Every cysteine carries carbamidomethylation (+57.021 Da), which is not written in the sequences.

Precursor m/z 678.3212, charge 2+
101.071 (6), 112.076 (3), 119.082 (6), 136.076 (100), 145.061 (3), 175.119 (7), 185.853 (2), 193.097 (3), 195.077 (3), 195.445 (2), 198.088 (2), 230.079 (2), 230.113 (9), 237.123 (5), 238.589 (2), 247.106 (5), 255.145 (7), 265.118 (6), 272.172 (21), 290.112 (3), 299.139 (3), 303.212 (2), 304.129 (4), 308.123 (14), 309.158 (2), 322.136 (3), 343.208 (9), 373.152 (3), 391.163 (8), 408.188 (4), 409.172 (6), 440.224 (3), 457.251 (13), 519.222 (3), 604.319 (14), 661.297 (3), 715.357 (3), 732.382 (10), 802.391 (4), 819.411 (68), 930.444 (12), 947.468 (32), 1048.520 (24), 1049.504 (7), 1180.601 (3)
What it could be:
1. SGYTQSQFNAPR (prob. 99%)
Modifications: none; Molecular formula: C58H86N18O20; Theoretical neutral mass: 1354.6266 Da; Bond coverage: 10 of 11; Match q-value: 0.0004; Protein match: Caprin-1 (Caprin1, Q5M9G3); Protein's organism: Rattus norvegicus; Neutral mass: 1354.628 Da; Specificity: one end was not made by the enzyme
Fragment ions:
101.071 6 Q immonium
112.076 3 ?
119.082 6 ?
136.076 100 Y immonium
145.061 3 b2
175.119 7 y1
185.853 2 ?
193.097 3 ?
195.077 3 ?
195.445 2 ?
198.088 2 ?
230.079 2 ?
230.113 9 int(TQ)
237.123 5 int(YT-CO)
238.589 2 ?
247.106 5 int(YT-H2O)
255.145 7 y2-NH3
265.118 6 int(YT)
272.172 21 y2
290.112 3 b3-H2O
299.139 3 ?
303.212 2 ?
304.129 4 ?
308.123 14 b3
309.158 2 ?
322.136 3 ?
343.208 9 y3
373.152 3 ?
391.163 8 b4-H2O
408.188 4 ?
409.172 6 b4
440.224 3 y4-NH3
457.251 13 y4
519.222 3 b5-H2O
604.319 14 y5
661.297 3 ?
715.357 3 y6-NH3
732.382 10 y6
802.391 4 y7-NH3
819.411 68 y7
930.444 12 y8-NH3
947.468 32 y8
1048.520 24 y9
1049.504 7 ?
1180.601 3 ?

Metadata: The material is from Rattus norvegicus. The sample: material: bone marrow mesenchymal stem cells (lysate); pull-down: IgG control; extract: immunoprecipitate. For digestion, trypsin was used. Data were collected on Q Exactive. Fragment m/z values are singly charged equivalents where a charge could be assigned, and as recorded otherwise.